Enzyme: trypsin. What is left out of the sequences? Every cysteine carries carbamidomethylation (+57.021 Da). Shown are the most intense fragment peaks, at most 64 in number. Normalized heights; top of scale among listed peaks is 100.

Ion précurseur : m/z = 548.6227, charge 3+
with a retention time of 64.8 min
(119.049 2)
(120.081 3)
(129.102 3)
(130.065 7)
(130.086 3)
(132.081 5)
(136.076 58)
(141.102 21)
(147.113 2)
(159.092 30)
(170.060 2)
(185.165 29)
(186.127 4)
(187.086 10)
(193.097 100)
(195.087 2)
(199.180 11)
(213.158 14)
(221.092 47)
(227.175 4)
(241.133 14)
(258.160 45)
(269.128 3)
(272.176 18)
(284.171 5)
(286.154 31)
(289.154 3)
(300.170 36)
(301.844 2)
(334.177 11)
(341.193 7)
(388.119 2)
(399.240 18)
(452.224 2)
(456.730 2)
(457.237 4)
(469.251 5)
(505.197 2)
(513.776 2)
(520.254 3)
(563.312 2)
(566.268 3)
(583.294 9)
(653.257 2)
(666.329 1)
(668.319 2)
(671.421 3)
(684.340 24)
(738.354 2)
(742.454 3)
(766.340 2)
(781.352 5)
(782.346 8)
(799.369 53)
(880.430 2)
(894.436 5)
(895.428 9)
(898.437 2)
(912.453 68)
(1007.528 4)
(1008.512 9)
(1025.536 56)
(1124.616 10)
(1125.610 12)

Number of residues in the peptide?
The peptide is 14 residues long.

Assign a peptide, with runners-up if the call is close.
GYLWVILDTNQGHK - high, 99%

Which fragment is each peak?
{"147.113": "y1", "284.171": "y2", "341.193": "y3", "469.251": "y4", "583.294": "y5", "684.340": "y6", "799.369": "y7", "912.453": "y8", "456.730": "y8 2+", "1025.536": "y9", "221.092": "b2", "334.177": "b3", "520.254": "b4", "129.102": "y1-H2O", "130.086": "y1-NH3", "452.224": "y4-NH3", "566.268": "y5-NH3", "666.329": "y6-H2O", "781.352": "y7-H2O", "782.346": "y7-NH3", "894.436": "y8-H2O", "895.428": "y8-NH3", "1007.528": "y9-H2O", "1008.512": "y9-NH3", "193.097": "a2", "185.165": "int. VI-CO", "195.087": "int. GH", "199.180": "int. IL-CO", "213.158": "int. VI", "227.175": "int. IL", "258.160": "int. WV-CO", "272.176": "int. LW-CO", "286.154": "int. WV", "300.170": "int. LW", "399.240": "int. LWV", "136.076": "imm. Y", "159.092": "imm. W"}

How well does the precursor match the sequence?
The computed m/z is 548.6229; the error is therefore -0.3 ppm.

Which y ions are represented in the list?
y1, y2, y3, y4, y5, y6, y7, y8 and y9.

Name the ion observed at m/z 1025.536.
The ion y9 accounts for m/z 1025.536: the last 9 residues (ILDTNQGHK), charge 1+.